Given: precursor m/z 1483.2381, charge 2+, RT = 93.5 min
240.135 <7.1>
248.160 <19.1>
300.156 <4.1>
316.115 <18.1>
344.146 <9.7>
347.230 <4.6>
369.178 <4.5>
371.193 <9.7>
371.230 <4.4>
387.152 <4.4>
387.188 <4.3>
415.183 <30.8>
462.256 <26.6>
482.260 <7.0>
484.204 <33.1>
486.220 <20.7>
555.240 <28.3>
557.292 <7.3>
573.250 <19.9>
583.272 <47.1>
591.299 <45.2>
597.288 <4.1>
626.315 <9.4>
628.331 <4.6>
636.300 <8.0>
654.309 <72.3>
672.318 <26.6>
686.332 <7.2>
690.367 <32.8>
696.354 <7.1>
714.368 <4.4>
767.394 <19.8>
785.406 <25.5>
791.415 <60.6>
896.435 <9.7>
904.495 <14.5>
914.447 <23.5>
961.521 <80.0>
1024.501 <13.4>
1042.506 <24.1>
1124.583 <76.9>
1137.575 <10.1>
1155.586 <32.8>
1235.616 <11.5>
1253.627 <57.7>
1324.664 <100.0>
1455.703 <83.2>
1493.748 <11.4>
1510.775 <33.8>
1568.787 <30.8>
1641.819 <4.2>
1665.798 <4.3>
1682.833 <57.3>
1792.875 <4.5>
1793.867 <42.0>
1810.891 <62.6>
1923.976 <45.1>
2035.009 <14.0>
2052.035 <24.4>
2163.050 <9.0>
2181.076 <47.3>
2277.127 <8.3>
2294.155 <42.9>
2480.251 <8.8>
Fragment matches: 248.16 y2, 347.23 y3, 462.26 y4, 591.30 y5, 690.37 y6, 791.42 y7, 904.50 y8, 961.52 y9, 1124.58 y10, 1253.63 y11, 1324.66 y12, 1455.70 y13, 1568.79 y14, 1682.83 y15, 1810.89 y16, 1923.98 y17, 2052.04 y18, 2181.08 y19, 2294.16 y20, 2480.25 y22, 316.12 b3, 415.18 b4, 486.22 b5, 573.25 b6, 672.32 b7, 785.41 b8, 914.45 b9, 1042.51 b10, 1155.59 b11, 1510.78 b14, 1641.82 b15, 1235.62 y11-H2O, 1665.80 y15-NH3, 1792.88 y16-H2O, 1793.87 y16-NH3, 2035.01 y18-NH3, 2163.05 y19-H2O, 2277.13 y20-NH3, 555.24 b6-H2O, 654.31 b7-H2O, 767.39 b8-H2O, 896.44 b9-H2O, 1024.50 b10-H2O, 1137.58 b11-H2O, 1493.75 b14-NH3, 387.19 a4, 300.16 internal EVA, 344.15 internal N(deam)EV, 371.19 internal IEQ, 371.23 internal ASVI
Sequences that fit:
#1 AN(deam)EVASVIEQIQNLMAEYGLTVEDVTK | 0.95
PTMs: deamidation on N2 | Elemental formula: C128H209N31O47S | Theoretical neutral mass: 2964.4638 Da | Intensity explained: 90% | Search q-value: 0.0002 | Source protein: H-NS histone family protein (PHG180, Q7WXF4) | Protein positions: 23-49 | Order not shown by the fragments: A1-E3, T26-K27

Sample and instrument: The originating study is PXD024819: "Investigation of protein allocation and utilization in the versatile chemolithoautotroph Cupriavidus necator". The sample originates from Cupriavidus necator H16. Recorded for this sample: strain: H16 (DSM 428); genome: GCA_000009285.2; material: whole cells; setting: chemostat steady state; medium: minimal medium, ammonium limitation (fructose carbon source); dilution rate: 0.25 per hour. Proteins were cut into peptides with trypsin. Run on Q Exactive HF, fragmented with HCD.